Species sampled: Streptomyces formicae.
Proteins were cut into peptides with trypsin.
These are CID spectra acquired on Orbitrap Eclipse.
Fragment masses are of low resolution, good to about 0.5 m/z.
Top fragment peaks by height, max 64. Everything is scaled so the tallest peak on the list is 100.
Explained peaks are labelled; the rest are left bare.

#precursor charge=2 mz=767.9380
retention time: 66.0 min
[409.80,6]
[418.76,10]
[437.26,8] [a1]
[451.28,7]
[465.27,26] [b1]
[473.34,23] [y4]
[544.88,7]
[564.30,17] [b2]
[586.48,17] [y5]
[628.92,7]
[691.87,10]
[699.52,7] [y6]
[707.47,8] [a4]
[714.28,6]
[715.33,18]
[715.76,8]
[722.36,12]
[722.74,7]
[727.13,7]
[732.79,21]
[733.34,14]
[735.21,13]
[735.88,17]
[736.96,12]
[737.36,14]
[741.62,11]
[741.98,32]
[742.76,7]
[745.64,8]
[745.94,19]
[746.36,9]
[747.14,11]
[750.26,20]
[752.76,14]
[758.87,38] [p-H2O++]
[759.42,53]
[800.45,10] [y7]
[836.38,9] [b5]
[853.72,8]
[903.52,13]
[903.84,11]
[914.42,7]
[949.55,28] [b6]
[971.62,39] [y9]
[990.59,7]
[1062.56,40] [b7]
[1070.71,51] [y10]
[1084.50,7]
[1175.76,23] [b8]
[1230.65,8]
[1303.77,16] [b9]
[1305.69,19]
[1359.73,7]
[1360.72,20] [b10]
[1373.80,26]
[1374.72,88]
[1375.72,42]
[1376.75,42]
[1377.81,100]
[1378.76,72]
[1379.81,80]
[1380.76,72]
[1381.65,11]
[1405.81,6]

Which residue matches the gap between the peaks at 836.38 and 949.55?
Observed 113.17, residue mass 113.08, matched to leucine or isoleucine (L/I).

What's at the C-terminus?
Arginine [R].

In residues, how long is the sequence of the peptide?
Number of residues: 11.

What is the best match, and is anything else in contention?
[TMTpro]-C[Carbamidomethyl]VGNTLILQGR
Est. probability: 99%

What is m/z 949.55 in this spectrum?
m/z 949.55 is b6: the first 6 residues (CVGNTL), charge 1+.

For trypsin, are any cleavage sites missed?
No site was missed.

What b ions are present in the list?
b1, b2, b5, b6, b7, b8, b9 and b10.

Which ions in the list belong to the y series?
y4, y5, y6, y7, y9 and y10.